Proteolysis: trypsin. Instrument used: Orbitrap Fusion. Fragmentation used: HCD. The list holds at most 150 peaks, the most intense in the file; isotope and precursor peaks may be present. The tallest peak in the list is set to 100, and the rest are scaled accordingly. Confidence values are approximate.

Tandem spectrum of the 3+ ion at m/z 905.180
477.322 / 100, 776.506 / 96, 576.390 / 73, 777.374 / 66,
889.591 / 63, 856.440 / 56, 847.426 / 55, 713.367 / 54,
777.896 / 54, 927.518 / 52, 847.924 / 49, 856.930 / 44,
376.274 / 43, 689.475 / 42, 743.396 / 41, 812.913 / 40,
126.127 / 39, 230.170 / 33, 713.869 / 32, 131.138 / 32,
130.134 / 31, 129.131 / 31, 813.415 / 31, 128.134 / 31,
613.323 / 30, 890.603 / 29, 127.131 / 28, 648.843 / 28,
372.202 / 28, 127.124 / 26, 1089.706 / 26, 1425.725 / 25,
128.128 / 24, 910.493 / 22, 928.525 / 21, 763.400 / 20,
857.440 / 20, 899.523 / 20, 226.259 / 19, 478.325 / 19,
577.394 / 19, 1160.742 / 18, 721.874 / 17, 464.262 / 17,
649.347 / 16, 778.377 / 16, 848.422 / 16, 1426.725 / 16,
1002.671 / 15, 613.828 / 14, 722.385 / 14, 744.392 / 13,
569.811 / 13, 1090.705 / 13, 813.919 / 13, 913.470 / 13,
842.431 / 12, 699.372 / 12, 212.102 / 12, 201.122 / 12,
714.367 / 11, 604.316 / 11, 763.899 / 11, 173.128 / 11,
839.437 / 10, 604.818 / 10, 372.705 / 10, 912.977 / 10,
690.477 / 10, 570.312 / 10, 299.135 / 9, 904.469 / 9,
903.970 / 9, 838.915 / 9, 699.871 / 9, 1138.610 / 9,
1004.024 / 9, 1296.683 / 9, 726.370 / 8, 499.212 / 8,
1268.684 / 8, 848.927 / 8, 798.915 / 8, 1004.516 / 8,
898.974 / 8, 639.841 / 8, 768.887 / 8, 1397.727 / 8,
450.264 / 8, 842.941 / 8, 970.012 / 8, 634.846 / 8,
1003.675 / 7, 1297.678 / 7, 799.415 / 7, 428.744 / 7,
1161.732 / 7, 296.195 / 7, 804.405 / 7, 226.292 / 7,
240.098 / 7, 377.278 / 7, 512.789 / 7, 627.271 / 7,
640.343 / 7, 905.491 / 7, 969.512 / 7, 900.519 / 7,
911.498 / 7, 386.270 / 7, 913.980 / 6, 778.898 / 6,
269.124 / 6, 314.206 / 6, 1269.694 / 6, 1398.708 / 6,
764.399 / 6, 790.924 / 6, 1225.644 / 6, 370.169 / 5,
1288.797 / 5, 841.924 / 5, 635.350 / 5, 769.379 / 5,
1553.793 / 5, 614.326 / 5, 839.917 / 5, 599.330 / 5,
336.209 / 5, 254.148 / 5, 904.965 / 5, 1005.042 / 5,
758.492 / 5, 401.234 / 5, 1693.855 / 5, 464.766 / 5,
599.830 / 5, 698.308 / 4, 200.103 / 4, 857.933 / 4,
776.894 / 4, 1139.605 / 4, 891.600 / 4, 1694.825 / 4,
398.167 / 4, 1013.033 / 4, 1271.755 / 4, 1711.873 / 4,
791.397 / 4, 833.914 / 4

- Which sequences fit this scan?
  1. [TMT6plex]-RNQDLAPNSAEQASILSLVTK[TMT6plex]	0.99

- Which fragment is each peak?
  376.274 = y_1, 477.322 = y_2, 576.390 = y_3, 689.475 = y_4, 776.506 = y_5, 889.591 = y_6, 1002.671 = y_7, 1089.706 = y_8, 1160.742 = y_9, 1288.797 = y_10, 386.270 = b_1, 743.396 = b_4, 372.202 = b_4++, 428.744 = b_5++, 927.518 = b_6, 464.262 = b_6++, 512.789 = b_7++, 1138.610 = b_8, 569.811 = b_8++, 1225.644 = b_9, 613.323 = b_9++, 1296.683 = b_10, 648.843 = b_10++, 1425.725 = b_11, 713.367 = b_11++, 1553.793 = b_12, 812.913 = b_13++, 912.977 = b_15++, 969.512 = b_16++, 1013.033 = b_17++, 758.492 = y_5-H2O, 726.370 = b_4-NH3, 910.493 = b_6-NH3, 604.316 = b_9-H2O++, 639.841 = b_10-H2O++, 768.887 = b_12-NH3++, 804.405 = b_13-NH3++, 1693.855 = b_14-H2O, 1694.825 = b_14-NH3, 847.426 = b_14-H2O++, 1004.024 = b_17-H2O++, 899.523 = a_6, 1268.684 = a_10, 1397.727 = a_11, 173.128 = internal-SI-CO, 200.103 = internal-QA, 201.122 = internal-SI, 212.102 = internal-PN, 296.195 = internal-SIL-H2O, 299.135 = internal-PNS, 314.206 = internal-SIL, 370.169 = internal-APNS, 499.212 = internal-PNSAE, 627.271 = internal-PNSAEQ, 230.170 = cleaved tag, 126.127 = tag reporter, 127.124 = tag reporter, 127.131 = tag reporter, 128.128 = tag reporter, 128.134 = tag reporter, 129.131 = tag reporter, 130.134 = tag reporter, 131.138 = tag reporter, 372.705 = b_4++ isotope, 377.278 = y_1 isotope, 464.766 = b_6++ isotope, 478.325 = y_2 isotope, 570.312 = b_8++ isotope, 577.394 = y_3 isotope, 604.818 = b_9-H2O++ isotope, 613.828 = b_9++ isotope, 614.326 = b_9++ 2nd isotope, 640.343 = b_10-H2O++ isotope, 649.347 = b_10++ isotope, 690.477 = y_4 isotope, 713.869 = b_11++ isotope, 714.367 = b_11++ 2nd isotope, 813.415 = b_13++ isotope, 813.919 = b_13++ 2nd isotope, 847.924 = b_14-H2O++ isotope, 848.422 = b_14-H2O++ 2nd isotope, 848.927 = b_14-H2O++ 3rd isotope, 900.519 = a_6 isotope, 911.498 = b_6-NH3 isotope, 928.525 = b_6 isotope, 970.012 = b_16++ isotope, 1003.675 = y_7 isotope, 1090.705 = y_8 isotope, 1139.605 = b_8 isotope, 1269.694 = a_10 isotope, 1297.678 = b_10 isotope, 1426.725 = b_11 isotope